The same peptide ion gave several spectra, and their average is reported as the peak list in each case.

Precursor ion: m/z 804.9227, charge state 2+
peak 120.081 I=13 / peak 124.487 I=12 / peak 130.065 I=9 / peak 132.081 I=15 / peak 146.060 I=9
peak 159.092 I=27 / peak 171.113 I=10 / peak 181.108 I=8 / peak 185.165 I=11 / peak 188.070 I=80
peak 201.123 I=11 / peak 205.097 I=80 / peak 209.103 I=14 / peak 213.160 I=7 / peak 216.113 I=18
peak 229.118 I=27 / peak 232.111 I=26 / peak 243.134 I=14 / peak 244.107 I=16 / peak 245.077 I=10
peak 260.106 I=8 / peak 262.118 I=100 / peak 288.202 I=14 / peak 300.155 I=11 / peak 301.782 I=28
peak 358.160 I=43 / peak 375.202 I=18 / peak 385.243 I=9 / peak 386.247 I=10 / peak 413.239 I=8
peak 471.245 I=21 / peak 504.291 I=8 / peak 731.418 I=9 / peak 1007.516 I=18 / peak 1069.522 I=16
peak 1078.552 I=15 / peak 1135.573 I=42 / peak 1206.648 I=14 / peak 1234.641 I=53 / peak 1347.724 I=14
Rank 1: LDELIASHQAGVIGW - 99%
Mods: none
Calculated monoisotopic mass: 1607.8308 Da
Peak assignments: [(159.092, "W immonium"), (171.113, "internal IG"), (185.165, "internal VI-CO"), (201.123, "a2+"), (205.097, "y1+"), (213.160, "internal VI"), (229.118, "b2+"), (243.134, "internal EL"), (244.107, "y2-H2O+"), (245.077, "internal DE"), (262.118, "y2+"), (358.160, "b3+"), (375.202, "y3+"), (385.243, "internal LIAS"), (471.245, "b4+"), (1007.516, "b9+"), (1078.552, "b10+"), (1135.573, "b11+"), (1206.648, "a12+"), (1234.641, "b12+"), (1347.724, "b13+")]

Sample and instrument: The sample under study is from Escherichia coli. Fragmentation: HCD.